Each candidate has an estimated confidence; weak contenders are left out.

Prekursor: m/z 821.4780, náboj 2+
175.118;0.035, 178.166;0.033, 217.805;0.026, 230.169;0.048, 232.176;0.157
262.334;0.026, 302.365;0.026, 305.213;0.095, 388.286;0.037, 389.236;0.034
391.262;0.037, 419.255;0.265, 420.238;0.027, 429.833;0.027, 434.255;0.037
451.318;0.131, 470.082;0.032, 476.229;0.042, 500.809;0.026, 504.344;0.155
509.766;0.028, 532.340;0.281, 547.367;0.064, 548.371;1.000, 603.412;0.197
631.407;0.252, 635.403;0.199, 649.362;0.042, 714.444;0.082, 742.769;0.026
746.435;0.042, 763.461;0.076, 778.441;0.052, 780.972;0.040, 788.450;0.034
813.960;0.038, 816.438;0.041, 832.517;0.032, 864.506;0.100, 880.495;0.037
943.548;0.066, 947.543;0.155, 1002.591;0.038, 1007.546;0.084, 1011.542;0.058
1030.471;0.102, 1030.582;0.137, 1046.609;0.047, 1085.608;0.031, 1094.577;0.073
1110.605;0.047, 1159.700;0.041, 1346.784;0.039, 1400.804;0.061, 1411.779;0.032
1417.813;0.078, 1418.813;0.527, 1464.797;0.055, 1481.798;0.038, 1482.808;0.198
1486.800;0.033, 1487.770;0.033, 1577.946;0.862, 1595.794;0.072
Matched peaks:
ion	m/z
y1	451.318
y2	548.371
y3	635.403
y4	763.461
y5	864.506
y6	1011.542
y7	1110.605
b1	419.255
b2	532.340
b3	631.407
b4	778.441
b6	1007.546
b7	1094.577
y4-NH3	746.435
y6-CH4SO	947.543
y7-CH4SO	1046.609
y8-CH4SO	1159.700
b4-CH4SO	714.444
b6-CH4SO	943.548
b7-CH4SO	1030.582
a1	391.262
a2	504.344
a3	603.412
cleaved tag	305.213
Best candidate: (tmtpro)-NIVM(ox)TQSPK(tmtpro) [99%]
Formula: C59[13C]14H126N14[15N]4O21S
Calculated mass: 1640.9417 Da
Share of listed intensity explained: 53%
Precursor neutral mass: 1640.941 Da
Peptide ends: one end was not made by the enzyme

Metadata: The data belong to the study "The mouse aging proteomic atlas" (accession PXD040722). Taxonomy: Mus musculus. Recorded for this sample: strain: C57BL/6J; genotype: wild type; mixed in run: ages 6, 15, 24 and 30 months. For digestion, trypsin was used. The instrument in this experiment was Orbitrap Fusion Lumos.